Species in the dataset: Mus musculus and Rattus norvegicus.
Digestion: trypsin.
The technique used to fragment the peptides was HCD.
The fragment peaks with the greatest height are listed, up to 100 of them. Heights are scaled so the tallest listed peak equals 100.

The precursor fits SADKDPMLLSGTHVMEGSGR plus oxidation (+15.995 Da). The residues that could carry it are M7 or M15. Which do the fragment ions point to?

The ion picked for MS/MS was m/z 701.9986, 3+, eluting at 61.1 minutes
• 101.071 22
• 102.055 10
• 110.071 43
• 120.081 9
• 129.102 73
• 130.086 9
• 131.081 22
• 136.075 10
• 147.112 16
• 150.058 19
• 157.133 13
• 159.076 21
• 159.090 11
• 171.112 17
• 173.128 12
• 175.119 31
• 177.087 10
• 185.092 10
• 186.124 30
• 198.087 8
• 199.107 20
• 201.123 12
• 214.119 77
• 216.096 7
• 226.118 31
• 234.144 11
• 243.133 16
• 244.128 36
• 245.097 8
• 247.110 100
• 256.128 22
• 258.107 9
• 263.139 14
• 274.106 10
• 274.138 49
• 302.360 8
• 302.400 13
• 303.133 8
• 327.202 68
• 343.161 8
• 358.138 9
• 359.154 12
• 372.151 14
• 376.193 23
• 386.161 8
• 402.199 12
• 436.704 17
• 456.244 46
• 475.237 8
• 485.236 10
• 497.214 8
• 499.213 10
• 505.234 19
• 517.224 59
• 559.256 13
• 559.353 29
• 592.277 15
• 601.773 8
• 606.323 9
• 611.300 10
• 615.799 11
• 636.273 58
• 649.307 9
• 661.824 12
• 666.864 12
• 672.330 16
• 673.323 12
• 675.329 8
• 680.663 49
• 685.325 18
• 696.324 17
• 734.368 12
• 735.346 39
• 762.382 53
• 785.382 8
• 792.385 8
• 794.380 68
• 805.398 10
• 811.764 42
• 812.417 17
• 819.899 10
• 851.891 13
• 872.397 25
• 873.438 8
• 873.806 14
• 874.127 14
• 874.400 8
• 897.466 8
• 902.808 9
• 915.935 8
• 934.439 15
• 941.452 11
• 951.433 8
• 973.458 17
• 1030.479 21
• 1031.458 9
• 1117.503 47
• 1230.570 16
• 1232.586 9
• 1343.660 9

M7 accounts for y6 at 636.273, y7 at 735.346 and y11 at 1117.503, which M15 cannot do. The position is M7, as in SADKDPM[Oxidation]LLSGTHVMEGSGR.

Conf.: high, 99%
Peak labels: 102.055 (imm E), 110.071 (imm H), 131.081 (a2), 159.076 (b2), 175.119 (y1), 274.106 (b3), 359.154 (int DKD), 372.151 (b7-H2O 2+), 376.193 (y4), 402.199 (b4), 436.704 (y8 2+), 485.236 (b9-H2O 2+), 497.214 (int HVME), 499.213 (b5-H2O), 505.234 (y5), 517.224 (b5), 559.256 (y11 2+), 615.799 (y12 2+), 636.273 (y6), 649.307 (y18 3+), 672.330 (y13 2+), 680.663 (parent-CH4SO 3+), 685.325 (b13 2+), 696.324 (parent-NH3 3+), 735.346 (y7), 762.382 (y15-CH4SO 2+), 785.382 (y15-H2O 2+), 794.380 (y15 2+), 819.899 (y16-CH4SO 2+), 851.891 (y16 2+), 872.397 (y8), 874.400 (b8), 915.935 (y17 2+), 973.458 (y9), 1030.479 (y10), 1117.503 (y11), 1230.570 (y12), 1232.586 (b12), 1343.660 (y13)